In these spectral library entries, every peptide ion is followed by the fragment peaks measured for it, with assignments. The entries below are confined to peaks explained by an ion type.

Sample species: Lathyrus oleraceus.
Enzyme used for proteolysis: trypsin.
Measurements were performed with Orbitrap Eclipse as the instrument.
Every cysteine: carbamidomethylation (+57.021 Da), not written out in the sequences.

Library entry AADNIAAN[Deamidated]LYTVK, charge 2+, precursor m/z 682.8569
129.102	14	y1-H2O
147.113	16	y1
230.114	16	a3
258.109	12	b3
347.229	14	y3
372.153	25	b4
457.242	17	a5
468.210	14	b5-NH3
485.237	16	b5
510.294	18	y4
623.377	19	y5
738.405	39	y6
809.442	44	y7
880.478	100	y8
993.562	13	y9
ID confidence: 99%

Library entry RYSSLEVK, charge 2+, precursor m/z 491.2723
84.044	5	imm(E-H2O)
84.080	14	imm(K-NH3)
86.096	5	imm(L/I)
102.055	7	imm(E)
129.102	24	y1-H2O
130.086	22	y1-NH3
136.075	3	imm(Y)
147.113	30	y1
201.123	1	internal SL
228.171	4	y2-H2O
246.181	27	y2
357.214	3	y3-H2O
375.224	2	y3
476.226	3	b4-H2O
482.267	3	parent-H2O(2+)
482.760	3	parent-NH3(2+)
494.237	9	b4
579.326	8	a5
590.294	2	b5-NH3
607.321	23	b5
708.368	22	a6
718.350	1	b6-H2O
719.336	6	b6-NH3
736.363	100	b6
807.437	12	a7
825.435	1	y7
835.431	15	b7
ID confidence: 99%